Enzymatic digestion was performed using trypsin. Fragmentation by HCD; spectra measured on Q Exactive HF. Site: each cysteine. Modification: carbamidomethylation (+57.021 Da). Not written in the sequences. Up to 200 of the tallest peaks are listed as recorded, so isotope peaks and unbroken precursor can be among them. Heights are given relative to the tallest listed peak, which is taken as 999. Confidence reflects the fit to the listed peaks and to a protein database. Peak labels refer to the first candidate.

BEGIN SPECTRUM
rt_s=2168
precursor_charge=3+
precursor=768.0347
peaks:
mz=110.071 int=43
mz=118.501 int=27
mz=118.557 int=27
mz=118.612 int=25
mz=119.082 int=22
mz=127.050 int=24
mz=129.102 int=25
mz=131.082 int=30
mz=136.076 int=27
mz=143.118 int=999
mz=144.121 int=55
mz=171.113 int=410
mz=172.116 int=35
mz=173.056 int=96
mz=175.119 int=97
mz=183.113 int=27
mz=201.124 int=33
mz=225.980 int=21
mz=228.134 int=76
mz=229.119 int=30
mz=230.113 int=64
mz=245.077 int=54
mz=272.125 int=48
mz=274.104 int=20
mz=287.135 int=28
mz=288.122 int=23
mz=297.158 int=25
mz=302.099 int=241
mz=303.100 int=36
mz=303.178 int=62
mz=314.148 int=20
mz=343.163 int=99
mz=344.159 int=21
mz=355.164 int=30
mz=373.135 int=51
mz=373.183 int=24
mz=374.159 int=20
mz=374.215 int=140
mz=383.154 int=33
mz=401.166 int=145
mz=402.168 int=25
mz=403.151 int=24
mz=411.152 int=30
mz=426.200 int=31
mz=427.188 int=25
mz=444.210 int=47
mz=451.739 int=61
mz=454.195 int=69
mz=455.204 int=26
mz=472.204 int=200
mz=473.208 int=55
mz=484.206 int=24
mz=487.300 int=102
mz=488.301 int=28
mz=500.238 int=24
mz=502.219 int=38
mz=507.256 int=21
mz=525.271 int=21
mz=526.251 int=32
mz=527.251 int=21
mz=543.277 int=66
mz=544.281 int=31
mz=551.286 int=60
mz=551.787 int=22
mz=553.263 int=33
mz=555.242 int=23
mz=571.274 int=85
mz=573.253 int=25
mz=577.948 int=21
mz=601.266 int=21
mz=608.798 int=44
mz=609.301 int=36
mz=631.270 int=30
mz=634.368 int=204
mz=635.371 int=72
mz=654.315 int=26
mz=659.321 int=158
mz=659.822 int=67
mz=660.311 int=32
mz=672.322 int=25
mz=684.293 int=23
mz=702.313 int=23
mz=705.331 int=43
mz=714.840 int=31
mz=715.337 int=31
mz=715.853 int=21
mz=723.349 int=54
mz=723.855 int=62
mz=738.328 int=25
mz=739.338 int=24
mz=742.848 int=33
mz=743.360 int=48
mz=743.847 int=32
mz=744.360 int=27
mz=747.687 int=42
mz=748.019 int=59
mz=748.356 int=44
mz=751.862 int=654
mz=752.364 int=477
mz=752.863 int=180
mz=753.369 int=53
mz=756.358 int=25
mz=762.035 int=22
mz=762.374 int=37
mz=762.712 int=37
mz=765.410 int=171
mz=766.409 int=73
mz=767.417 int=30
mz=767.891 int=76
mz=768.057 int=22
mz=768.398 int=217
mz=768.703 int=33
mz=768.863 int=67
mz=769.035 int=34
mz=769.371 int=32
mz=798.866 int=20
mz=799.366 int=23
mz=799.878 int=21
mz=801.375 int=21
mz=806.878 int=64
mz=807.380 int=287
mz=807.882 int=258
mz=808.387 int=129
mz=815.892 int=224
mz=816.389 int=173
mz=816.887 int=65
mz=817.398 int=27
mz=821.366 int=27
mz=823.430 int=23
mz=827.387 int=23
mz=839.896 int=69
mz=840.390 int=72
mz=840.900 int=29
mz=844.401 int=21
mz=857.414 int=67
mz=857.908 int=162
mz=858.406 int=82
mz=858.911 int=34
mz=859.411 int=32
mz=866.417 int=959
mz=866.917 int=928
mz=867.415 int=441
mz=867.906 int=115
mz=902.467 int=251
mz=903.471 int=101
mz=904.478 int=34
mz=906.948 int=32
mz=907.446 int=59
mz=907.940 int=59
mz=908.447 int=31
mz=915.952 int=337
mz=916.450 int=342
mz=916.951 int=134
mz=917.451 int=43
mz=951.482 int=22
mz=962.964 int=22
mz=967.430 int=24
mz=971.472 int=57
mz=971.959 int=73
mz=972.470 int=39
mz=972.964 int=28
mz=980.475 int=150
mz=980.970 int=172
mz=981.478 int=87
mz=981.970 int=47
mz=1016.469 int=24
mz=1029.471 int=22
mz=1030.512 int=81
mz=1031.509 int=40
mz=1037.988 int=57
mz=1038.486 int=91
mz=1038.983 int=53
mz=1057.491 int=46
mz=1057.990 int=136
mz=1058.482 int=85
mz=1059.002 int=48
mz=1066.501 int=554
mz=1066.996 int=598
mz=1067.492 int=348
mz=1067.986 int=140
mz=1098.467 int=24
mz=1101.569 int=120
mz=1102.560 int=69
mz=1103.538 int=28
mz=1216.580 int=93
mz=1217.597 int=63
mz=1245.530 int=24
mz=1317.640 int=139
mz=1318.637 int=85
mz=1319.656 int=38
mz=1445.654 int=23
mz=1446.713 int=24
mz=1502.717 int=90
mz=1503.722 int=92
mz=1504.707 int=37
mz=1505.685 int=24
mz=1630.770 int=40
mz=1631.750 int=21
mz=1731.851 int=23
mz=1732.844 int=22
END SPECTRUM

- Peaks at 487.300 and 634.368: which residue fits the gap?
  Peak-to-peak difference 147.068; matches phenylalanine (F), residue mass 147.068.

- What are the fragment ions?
  175.119 y1 +R, 303.178 y2 +Q, 374.215 y3 +A, 487.300 y4 +L, 634.368 y5 +F, 765.410 y6 +M, 902.467 y7 +H, 451.739 y7^2, 1101.569 y9 +AQ, 551.286 y9^2, 1216.580 y10 +D, 608.798 y10^2, 1317.640 y11 +T, 659.321 y11^2, 723.349 y12^2 +Q, 1502.717 y13 +G, 751.862 y13^2, 1630.770 y14 +Q, 815.892 y14^2, 866.417 y15^2 +T, 915.952 y16^2 +V, 980.475 y17^2 +E, 1037.988 y18^2 +D, 1066.501 y19^2 +G, 744.360 y20^3 +V, 171.113 b2 +AV, 228.134 b3 +G, 343.163 b4 +D, 472.204 b5 +E, 571.274 b6 +V, 672.322 b7 +T, 507.256 y8-NH3^2, 714.840 y12-NH3^2, 807.380 y14-NH3^2, 857.908 y15-NH3^2, 906.948 y16-H2O^2, 907.446 y16-NH3^2, 971.472 y17-H2O^2, 971.959 y17-NH3^2, 1029.471 y18-NH3^2, 1057.491 y19-H2O^2, 1057.990 y19-NH3^2, 454.195 b5-H2O, 553.263 b6-H2O, 654.315 b7-H2O, 143.118 a2, 444.210 a5, 543.277 a6, 762.035 precursor-H2O^3, 173.056 GD internal, 183.113 VT-H2O internal, 201.124 VT internal, 229.119 EV internal, 230.113 TQ internal, 245.077 DE internal, 272.125 VGD internal, 287.135 TQG internal, 288.122 TDA internal, 302.099 GDE internal, 314.148 QGQ internal, 401.166 VGDE internal, 110.071 immonium H, 144.121 a2+i, 172.116 b2+i, 303.100 GDE internal+i, 402.168 VGDE internal+i, 473.208 b5+i, 488.301 y4+i, 544.281 a6+i, 551.787 y9^2+i, 609.301 y10^2+i, 635.371 y5+i, 659.822 y11^2+i, 715.337 y12-NH3^2+i, 723.855 y12^2+i, 752.364 y13^2+i, 752.863 y13^2+2i, 753.369 y13^2+3i, 762.374 precursor-H2O^3+i, 762.712 precursor-H2O^3+2i, 766.409 y6+i, 767.417 y6+2i, 807.882 y14-NH3^2+i, 808.387 y14-NH3^2+2i, 816.389 y14^2+i, 816.887 y14^2+2i, 858.406 y15-NH3^2+i, 858.911 y15-NH3^2+2i, 859.411 y15-NH3^2+3i, 866.917 y15^2+i, 867.415 y15^2+2i, 903.471 y7+i, 904.478 y7+2i, 907.940 y16-NH3^2+i, 908.447 y16-NH3^2+2i, 916.450 y16^2+i, 916.951 y16^2+2i, 917.451 y16^2+3i, 980.970 y17^2+i, 981.478 y17^2+2i, 1038.486 y18^2+i, 1038.983 y18^2+2i, 1066.996 y19^2+i, 1067.492 y19^2+2i, 1067.986 y19^2+3i, 1318.637 y11+i, 1503.722 y13+i

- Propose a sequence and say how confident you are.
  AVGDEVTQGQTDAQHMFLAQR (99%)